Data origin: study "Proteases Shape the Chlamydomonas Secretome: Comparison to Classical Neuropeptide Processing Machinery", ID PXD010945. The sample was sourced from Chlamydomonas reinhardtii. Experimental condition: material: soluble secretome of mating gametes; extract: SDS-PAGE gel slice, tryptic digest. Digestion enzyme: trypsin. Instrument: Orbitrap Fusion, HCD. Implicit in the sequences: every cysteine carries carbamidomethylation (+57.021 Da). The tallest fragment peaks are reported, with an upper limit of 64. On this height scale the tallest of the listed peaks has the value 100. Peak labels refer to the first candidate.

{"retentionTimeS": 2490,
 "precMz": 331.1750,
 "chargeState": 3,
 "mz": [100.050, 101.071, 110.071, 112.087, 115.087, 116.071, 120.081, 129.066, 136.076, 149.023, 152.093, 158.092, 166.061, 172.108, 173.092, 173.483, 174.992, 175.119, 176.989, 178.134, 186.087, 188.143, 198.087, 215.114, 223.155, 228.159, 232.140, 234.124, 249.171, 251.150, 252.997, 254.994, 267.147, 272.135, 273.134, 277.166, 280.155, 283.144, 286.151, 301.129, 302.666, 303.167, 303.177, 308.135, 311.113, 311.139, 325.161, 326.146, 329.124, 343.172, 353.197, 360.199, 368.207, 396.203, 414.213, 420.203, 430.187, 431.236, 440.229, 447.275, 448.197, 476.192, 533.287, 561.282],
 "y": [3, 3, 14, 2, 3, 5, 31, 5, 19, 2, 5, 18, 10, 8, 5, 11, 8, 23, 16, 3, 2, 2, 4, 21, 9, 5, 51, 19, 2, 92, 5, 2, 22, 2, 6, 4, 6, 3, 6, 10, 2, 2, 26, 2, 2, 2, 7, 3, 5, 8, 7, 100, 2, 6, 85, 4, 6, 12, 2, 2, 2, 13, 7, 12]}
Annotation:
175.119,y1 +R
232.140,y2 +G
303.177,y3 +A
152.093,y3(2+)
360.199,y4 +G
431.236,y5 +A
251.150,b2 +LH
414.213,b3 +Y
561.282,b4 +F
158.092,y1-NH3
215.114,y2-NH3
286.151,y3-NH3
343.172,y4-NH3
396.203,b3-H2O
223.155,a2
533.287,a4
101.071,int(AG-CO)
129.066,int(AG)
186.087,int(GAG)
273.134,int(HY-CO)
283.144,int(YF-CO)
301.129,int(HY)
311.139,int(YF)
448.197,int(HYF)
110.071,imm. H
112.087,imm. R-NH3
120.081,imm. F
136.076,imm. Y
Proposed sequence: LHYFAGAGR [confident]
PTMs: none | Theoretical neutral mass: 990.5035 Da | Precursor error: -0.4 ppm | Explained intensity: 74% | Bonds covered: 7 of 8 | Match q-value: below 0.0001 | Species: Chlamydomonas reinhardtii | Order not fixed by the main ion series: L1-H2